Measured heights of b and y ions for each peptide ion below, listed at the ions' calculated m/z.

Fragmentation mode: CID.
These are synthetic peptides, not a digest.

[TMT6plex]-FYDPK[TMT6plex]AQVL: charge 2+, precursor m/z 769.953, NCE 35
377.239 6 b1; 540.302 3 b2; 555.323 7 b5^2+; 590.842 5 b6^2+; 654.871 24 b7^2+; 655.329 100 b3; 704.405 24 b8^2+; 752.382 1 b4
884.577 81 y6; 999.604 4 y7; 1162.667 4 y8

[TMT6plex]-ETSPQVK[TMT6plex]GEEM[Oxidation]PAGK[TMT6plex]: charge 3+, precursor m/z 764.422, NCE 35
359.213 22 b1; 433.297 11 y2; 547.292 22 b3; 601.387 67 y4; 614.869 22 b7^2+; 643.379 11 b8^2+; 707.901 33 b9^2+; 772.404 100 b5
845.940 22 b11^2+; 872.987 11 y12^2+; 967.027 22 y14^2+

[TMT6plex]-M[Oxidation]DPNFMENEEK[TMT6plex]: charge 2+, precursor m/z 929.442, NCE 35
376.276 9 y1; 377.206 3 b1; 492.233 34 b2; 505.318 9 y2; 634.361 4 y3; 683.829 1 y9^2+; 703.328 1 b4; 748.404 12 y4
877.446 4 y5; 981.437 2 b6; 1008.487 6 y6; 1110.480 5 b7; 1155.555 3 y7; 1224.523 2 b8; 1269.598 2 y8; 1353.565 4 b9
1366.651 100 y9; 1481.678 8 y10; 1482.608 9 b10

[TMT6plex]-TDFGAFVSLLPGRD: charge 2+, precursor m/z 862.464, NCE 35
331.218 6 b1; 428.748 4 y8^2+; 444.220 8 y4; 446.245 69 b2; 502.282 1 y9^2+; 537.801 1 y10^2+; 557.304 5 y5; 566.311 2 y11^2+
593.313 3 b3; 650.335 3 b4; 670.388 2 y6; 697.359 6 y13^2+; 721.372 12 b5; 757.420 7 y7; 795.946 54 b13^2+; 868.440 1 b6
967.509 8 b7; 1003.557 4 y9; 1054.541 3 b8; 1074.594 3 y10; 1131.616 6 y11; 1167.625 7 b9; 1278.684 100 y12; 1280.709 19 b10
1393.711 10 y13; 1434.783 1 b12

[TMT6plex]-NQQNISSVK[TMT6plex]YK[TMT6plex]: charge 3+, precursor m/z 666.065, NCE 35
188.642 3 y1^2+; 344.213 27 b1; 376.276 50 y1; 448.802 33 y3^2+; 472.272 24 b2; 498.336 38 y4^2+; 539.339 76 y2; 541.852 56 y5^2+
585.368 76 y6^2+; 600.330 39 b3; 641.910 39 y7^2+; 698.932 50 y8^2+; 714.373 50 b4; 729.427 100 b9^2+; 762.961 53 y9^2+; 810.959 47 b10^2+
827.457 71 b5; 896.597 41 y3; 914.489 26 b6; 995.665 9 y4; 1001.521 15 b7; 1082.697 20 y5; 1100.590 17 b8; 1169.729 26 y6
1282.813 5 y7; 1396.856 3 y8